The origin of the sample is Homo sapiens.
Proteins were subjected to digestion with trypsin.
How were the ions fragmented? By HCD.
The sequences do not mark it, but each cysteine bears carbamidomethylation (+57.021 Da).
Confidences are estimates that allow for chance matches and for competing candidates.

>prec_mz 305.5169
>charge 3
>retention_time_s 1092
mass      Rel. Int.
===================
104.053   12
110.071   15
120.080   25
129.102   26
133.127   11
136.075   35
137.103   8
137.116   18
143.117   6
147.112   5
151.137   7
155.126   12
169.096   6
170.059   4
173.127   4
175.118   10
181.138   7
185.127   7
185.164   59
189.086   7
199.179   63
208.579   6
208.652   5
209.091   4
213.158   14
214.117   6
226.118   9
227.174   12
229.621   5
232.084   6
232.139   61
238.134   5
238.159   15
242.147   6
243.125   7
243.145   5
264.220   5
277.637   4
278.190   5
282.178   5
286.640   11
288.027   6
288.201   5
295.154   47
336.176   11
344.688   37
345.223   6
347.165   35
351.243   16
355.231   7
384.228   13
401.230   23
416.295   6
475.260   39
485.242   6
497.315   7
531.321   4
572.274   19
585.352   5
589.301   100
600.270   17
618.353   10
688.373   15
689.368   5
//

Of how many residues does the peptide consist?
The peptide has 8 residues.

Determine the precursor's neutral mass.
That works out to 913.529 Da: (m/z − 1.00728) × 3.

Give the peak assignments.
175.118 = y1 +R; 232.139 = y2 +G; 347.165 = y3 +D; 475.260 = y4 +K; 238.134 = y4 2+; 589.301 = y5 +N; 295.154 = y5 2+; 688.373 = y6 +V; 344.688 = y6 2+; 401.230 = y7 2+ +L; 227.174 = b2 +LL; 229.621 = y4-NH3 2+; 572.274 = y5-NH3; 286.640 = y5-NH3 2+; 336.176 = y6-NH3 2+; 199.179 = a2; 185.164 = internal LV-CO; 213.158 = internal LV; 214.117 = internal VN; 243.145 = internal NK

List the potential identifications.
LLVNKDGR (99%)

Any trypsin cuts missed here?
Missed after K5; count 1.

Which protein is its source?
Transcription factor E4F1 (E4F1, Q66K89), residues 184 to 191.

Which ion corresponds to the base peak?
At m/z 589.301: y5, corresponding to the last 5 residues (NKDGR), charge 1+.

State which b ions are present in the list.
b2.